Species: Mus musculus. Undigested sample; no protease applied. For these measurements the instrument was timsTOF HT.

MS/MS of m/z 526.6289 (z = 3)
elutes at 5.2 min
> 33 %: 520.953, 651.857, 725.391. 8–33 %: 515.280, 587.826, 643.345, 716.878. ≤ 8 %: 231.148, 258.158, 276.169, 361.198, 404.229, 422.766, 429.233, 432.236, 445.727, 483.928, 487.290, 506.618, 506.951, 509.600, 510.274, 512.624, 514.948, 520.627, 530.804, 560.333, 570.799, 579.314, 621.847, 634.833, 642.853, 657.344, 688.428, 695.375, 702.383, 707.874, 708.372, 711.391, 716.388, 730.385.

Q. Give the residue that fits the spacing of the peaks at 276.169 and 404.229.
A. The gap equals 128.060 and corresponds to glutamine (Q), which has a residue mass of 128.059.

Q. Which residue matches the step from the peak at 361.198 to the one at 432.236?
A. Difference 71.038, in line with alanine (A) (residue mass 71.037).

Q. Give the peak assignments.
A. {"361.198": "y2 +WR", "432.236": "y3 +A", "560.333": "y4 +K", "688.428": "y5 +K", "422.766": "y6^2+ +R", "487.290": "y7^2+ +E", "530.804": "y8^2+ +S", "587.826": "y9^2+ +N", "651.857": "y10^2+ +Q", "725.391": "y11^2+ +F", "483.928": "y11^3+", "276.169": "b2 +KF", "404.229": "b3 +Q", "445.727": "b7^2+", "702.383": "b11^2+", "579.314": "y9-NH3^2+", "642.853": "y10-H2O^2+", "643.345": "y10-NH3^2+", "716.388": "y11-H2O^2+", "716.878": "y11-NH3^2+", "258.158": "b2-H2O", "520.627": "p-H2O^3+", "520.953": "p-NH3^3+"}

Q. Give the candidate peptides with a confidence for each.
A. KFQNSERKKAWR (99%)